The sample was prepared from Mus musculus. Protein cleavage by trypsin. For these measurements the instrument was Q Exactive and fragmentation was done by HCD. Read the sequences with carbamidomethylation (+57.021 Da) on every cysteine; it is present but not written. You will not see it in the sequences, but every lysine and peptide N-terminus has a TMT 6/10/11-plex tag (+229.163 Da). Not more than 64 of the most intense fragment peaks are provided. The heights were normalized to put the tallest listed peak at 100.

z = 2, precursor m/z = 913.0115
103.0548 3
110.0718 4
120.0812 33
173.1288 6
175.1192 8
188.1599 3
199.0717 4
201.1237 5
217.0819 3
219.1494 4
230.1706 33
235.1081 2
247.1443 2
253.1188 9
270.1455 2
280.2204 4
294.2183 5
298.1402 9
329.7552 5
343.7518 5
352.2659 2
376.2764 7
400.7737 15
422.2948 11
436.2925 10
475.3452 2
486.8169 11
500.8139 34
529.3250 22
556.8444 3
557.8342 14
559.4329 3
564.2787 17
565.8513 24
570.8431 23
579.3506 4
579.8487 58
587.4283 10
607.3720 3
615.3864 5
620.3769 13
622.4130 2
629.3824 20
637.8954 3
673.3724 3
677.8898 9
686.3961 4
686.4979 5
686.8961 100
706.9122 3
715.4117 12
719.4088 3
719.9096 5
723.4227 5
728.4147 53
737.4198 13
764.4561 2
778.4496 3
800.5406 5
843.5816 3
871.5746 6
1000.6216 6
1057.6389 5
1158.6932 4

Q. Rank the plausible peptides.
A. KVNAEGTVDTVFS
Assignment confidence: 99%

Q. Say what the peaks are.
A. 120.0812: imm(F) | 173.1288: int(TV-CO) | 199.0717: int(DT-H2O) | 201.1237: int(TV) | 217.0819: int(DT) | 219.1494: int(VF-CO) | 230.1706: whole tag | 235.1081: y2-H2O | 247.1443: int(VF) | 253.1188: y2 | 529.3250: b6^2 | 559.4329: a1 | 570.8431: b7-H2O^2 | 579.8487: b7^2 | 587.4283: b1 | 620.3769: b8-H2O^2 | 629.3824: b8^2 | 677.8898: b9-H2O^2 | 686.4979: b2 | 686.8961: b9^2 | 728.4147: b10-H2O^2 | 737.4198: b10^2 | 800.5406: b3 | 843.5816: a4 | 871.5746: b4 | 1000.6216: b5 | 1057.6389: b6 | 1158.6932: b7

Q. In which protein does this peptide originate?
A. Adenylate kinase isoenzyme 1 (Ak1, Q9R0Y5), residues 172 to 184.

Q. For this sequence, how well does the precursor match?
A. The calculated m/z comes out at 913.0090, for an error of +2.7 ppm.

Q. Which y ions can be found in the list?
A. y2.

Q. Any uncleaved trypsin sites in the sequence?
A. Uncut after K1; total 1.